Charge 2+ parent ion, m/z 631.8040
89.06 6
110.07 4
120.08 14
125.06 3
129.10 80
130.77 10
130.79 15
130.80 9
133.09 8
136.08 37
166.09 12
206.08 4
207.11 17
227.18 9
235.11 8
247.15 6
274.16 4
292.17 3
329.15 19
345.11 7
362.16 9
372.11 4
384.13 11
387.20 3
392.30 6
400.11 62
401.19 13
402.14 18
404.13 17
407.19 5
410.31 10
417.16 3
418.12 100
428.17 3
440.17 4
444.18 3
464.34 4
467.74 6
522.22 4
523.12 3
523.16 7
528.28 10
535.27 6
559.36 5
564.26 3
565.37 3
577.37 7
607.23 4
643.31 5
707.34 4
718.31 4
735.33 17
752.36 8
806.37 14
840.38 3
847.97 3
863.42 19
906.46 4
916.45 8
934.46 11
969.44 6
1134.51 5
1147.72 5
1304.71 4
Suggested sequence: KYDDNVKAYF - 99%
Chemical formula: C59H83N13O18
Calculated mass: 1261.5979 Da
Precursor error: -3.5 ppm
Cleavages seen: 8 of 9
From protein: AH receptor-interacting protein (AIP, O00170)
Residues: 260-269
Taxon: Homo sapiens
Order not shown by the fragments: N5-V6
Peak labels: 166.09 (y_1 +F) | 329.15 (y_2 +Y) | 528.28 (y_4 +KA) | 1134.51 (y_9) | 292.17 (b_2 +KY) | 407.19 (b_3 +D) | 522.22 (b_4 +D) | 735.33 (b_6 +NV) | 863.42 (b_7 +K) | 934.46 (b_8 +A) | 467.74 (b_8++) | 274.16 (b_2-H2O) | 718.31 (b_6-NH3) | 916.45 (b_8-H2O) | 707.34 (a_6) | 345.11 (internal DDN) | 444.18 (internal DDNV) | 120.08 (F immonium) | 136.08 (Y immonium)

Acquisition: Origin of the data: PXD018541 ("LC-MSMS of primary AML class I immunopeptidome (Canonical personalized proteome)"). Sample from Homo sapiens. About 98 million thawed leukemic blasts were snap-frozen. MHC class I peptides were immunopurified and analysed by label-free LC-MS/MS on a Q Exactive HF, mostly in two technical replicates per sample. Sample details: material: leukemic blasts; clinical group: acute myeloid leukemia; extract: MHC class I peptides. Take into account that no protease digestion was applied to these peptides. Data acquired on Q Exactive HF.